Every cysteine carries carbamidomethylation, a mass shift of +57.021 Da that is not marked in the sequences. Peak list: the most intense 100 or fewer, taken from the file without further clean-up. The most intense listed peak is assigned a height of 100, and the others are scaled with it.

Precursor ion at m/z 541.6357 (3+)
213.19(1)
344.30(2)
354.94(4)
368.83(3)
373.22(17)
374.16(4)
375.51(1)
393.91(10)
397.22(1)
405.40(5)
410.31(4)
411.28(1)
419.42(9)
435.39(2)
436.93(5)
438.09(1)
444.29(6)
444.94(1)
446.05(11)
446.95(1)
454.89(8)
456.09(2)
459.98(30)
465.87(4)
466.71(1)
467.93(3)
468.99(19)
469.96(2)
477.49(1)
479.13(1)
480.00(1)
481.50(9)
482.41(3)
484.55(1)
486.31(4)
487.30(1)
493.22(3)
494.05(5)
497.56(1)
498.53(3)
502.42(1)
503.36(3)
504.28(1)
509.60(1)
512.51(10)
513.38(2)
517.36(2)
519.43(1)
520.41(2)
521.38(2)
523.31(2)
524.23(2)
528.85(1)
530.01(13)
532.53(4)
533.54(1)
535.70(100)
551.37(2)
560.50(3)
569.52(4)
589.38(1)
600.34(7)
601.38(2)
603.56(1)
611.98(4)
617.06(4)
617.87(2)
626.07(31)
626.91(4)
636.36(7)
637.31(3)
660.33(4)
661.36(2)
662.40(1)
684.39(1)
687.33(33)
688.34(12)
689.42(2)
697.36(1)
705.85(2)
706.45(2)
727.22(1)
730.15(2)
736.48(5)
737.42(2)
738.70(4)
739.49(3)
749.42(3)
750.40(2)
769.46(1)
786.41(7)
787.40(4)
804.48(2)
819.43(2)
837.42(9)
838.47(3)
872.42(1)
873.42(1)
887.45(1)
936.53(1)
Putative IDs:
1) VRLYGFTVSNIPEK [0.99]
Calculated mass: 1621.8828 Da
Precursor mass error: +1.5 ppm
Cleavages seen: 6 of 13
Observed mass: 1621.885 Da
Order not fixed by the main ion series: V1-F6, P12-K14
Fragment assignments: 535.70 -> p-H2O+++, 687.33 -> y6, 626.07 -> b11++, 459.98 -> b8-H2O++, 468.99 -> b8++, 373.22 -> y3, 688.34 -> y6 isotope, 512.51 -> b9++, 393.91 -> y7++, 419.42 -> b7++, 837.42 -> b7, 600.34 -> y5, 786.41 -> y7, 444.29 -> y8++, 736.48 -> b6, 486.31 -> y4, 787.40 -> y7 isotope, 374.16 -> y3 isotope, 838.47 -> b7 isotope, 737.42 -> b6 isotope, 601.38 -> y5 isotope, 487.30 -> y4 isotope

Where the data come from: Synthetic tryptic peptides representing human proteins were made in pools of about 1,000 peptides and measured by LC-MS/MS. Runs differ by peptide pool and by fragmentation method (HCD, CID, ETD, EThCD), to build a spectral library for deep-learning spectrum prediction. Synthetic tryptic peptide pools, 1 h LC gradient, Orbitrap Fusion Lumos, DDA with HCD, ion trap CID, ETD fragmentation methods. The spectra were recorded with CID fragmentation. The fragment scans are low resolution (about ±0.5 m/z). The sample consists of synthetic peptides.